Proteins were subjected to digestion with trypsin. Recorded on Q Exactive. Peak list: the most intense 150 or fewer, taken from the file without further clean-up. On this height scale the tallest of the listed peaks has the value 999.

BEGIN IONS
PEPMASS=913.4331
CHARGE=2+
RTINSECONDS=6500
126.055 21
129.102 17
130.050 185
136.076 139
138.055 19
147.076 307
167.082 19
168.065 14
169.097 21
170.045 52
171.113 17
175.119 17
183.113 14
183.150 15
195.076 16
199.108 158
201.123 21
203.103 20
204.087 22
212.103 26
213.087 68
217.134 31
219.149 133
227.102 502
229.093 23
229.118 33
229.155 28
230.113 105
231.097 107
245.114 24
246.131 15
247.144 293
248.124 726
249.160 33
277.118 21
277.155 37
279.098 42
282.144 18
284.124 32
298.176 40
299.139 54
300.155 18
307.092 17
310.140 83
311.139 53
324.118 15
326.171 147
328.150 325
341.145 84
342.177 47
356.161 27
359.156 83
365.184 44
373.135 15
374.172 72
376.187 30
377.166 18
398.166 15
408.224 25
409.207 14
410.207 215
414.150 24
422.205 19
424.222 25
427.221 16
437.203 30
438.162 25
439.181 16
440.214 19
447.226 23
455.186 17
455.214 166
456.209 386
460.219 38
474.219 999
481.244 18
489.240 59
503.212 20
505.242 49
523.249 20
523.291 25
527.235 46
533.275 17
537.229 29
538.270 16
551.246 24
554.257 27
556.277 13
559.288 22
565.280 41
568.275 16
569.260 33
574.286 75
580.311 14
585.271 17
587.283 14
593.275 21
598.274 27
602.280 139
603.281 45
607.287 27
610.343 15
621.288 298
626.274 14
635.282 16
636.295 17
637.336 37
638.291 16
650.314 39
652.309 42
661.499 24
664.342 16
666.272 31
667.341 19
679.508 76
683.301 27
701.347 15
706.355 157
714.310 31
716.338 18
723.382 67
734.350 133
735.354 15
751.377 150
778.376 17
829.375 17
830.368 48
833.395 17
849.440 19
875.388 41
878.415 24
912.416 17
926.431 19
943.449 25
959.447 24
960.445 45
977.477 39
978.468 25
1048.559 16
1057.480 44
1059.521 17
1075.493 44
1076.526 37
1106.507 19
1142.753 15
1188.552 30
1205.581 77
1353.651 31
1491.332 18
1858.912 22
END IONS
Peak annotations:
y1 +Q	147.08
y2 +T	248.12
y3 +E	377.17
y4 +P	474.22
y5 +F	621.29
y9	1075.49
b2 +VF	247.14
b3 +Y	410.21
b4 +L	523.29
b5 +G	580.31
b6 +G	637.34
b7 +N	751.38
b9 +PE	977.48
b11 +VE	1205.58
y1-NH3	130.05
y2-H2O	230.11
y2-NH3	231.10
y3-H2O	359.16
y4-H2O	456.21
y9-H2O	1057.48
b7-NH3	734.35
b9-NH3	960.45
b10-NH3	1059.52
b11-NH3	1188.55
a2	219.15
a7	723.38
int LG	171.11
int PE-CO	199.11
int EV-CO	201.12
int NP	212.10
int PE	227.10
int GGN	229.09
int EV	229.12
int YL-CO	249.16
int EF	277.12
int YL	277.16
int PET-H2O	310.14
int FY	311.14
int PEV	326.17
int PET	328.15
int NPE	341.15
int LGGN	342.18
int EFP-H2O	356.16
int EFP	374.17
int VEF	376.19
int GNPE	398.17
int FYL	424.22
int NPEV	440.21
int PEVE	455.21
int FYLG	481.24
int EFPE	503.21
int PEVEF	602.28
immonium Y	136.08
int PEVEF M+1	603.28
b7-NH3 M+1	735.35
Candidates, best first:
#1 VFYLGGNPEVEFPETQ [99%]
Elemental formula: C85H120N18O27 | Precursor error: -2.9 ppm | Observed mass: 1824.852 Da | Order not fixed by the main ion series: V1-F2, P8-E9, V10-E11